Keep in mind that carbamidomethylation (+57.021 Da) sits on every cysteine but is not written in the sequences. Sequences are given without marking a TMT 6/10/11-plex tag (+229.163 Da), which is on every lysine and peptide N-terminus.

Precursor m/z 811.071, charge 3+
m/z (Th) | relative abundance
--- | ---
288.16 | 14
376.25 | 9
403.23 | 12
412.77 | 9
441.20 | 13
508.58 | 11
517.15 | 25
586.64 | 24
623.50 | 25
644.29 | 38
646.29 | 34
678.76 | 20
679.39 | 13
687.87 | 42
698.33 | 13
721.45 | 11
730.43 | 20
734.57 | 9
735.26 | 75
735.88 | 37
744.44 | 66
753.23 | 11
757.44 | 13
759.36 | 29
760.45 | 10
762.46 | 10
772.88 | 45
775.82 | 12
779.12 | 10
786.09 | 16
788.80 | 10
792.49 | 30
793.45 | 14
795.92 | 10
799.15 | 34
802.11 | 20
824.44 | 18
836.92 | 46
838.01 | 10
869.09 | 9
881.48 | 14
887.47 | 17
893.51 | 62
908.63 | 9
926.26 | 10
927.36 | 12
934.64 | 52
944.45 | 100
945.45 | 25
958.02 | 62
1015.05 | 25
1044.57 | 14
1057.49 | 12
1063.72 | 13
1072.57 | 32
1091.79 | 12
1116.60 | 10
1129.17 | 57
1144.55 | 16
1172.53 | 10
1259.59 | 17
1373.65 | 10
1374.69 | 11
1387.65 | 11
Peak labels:
y2 288.16
y3 403.23
b6^2+ 412.77
b7^2+ 441.20
y4 517.15
b10^2+ 644.29
y5 646.29
b11-18^2+ 678.76
b11^2+ 687.87
b12-18^2+ or b5-18 735.26
b12^2+ 744.44
b5 753.23
y6 759.36
y6 M+1 760.45
b13^2+ 772.88
y13^2+ 775.82
b6 824.44
b14^2+ 836.92
b7 881.48
y7 887.47
b15^2+ 893.51
y8-17 927.36
y8 944.45
y8 M+1 945.45
b16^2+ 958.02
b17^2+ 1015.05
b8 1044.57
y9 1057.49
b18-18^2+ 1063.72
b18^2+ 1072.57
b19^2+ 1129.17
y10 1144.55
b9 1172.53
y11 1259.59
b11 1374.69
y12 1387.65
ID: HSAEVAGYQDSIGQLENDLR
Confidence: 0.99
Mods: only the fixed ones
Molecular formula: C100[13C]4H164N29[15N]O37
Calculated mass: 2430.1978 Da
Backbone bonds with an ion: 15 of 19
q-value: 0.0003
Protein: Alpha-internexin (INA, Q16352)
Position in protein: 347-366
Organism: Homo sapiens
Residues whose order the peaks leave open: H1-V5

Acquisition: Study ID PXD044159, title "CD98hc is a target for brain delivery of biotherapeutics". The sample derives from Homo sapiens. enzyme=trypsin. Which instrument and fragmentation? Orbitrap Fusion and CID. Fragment m/z values are accurate only to about 0.5.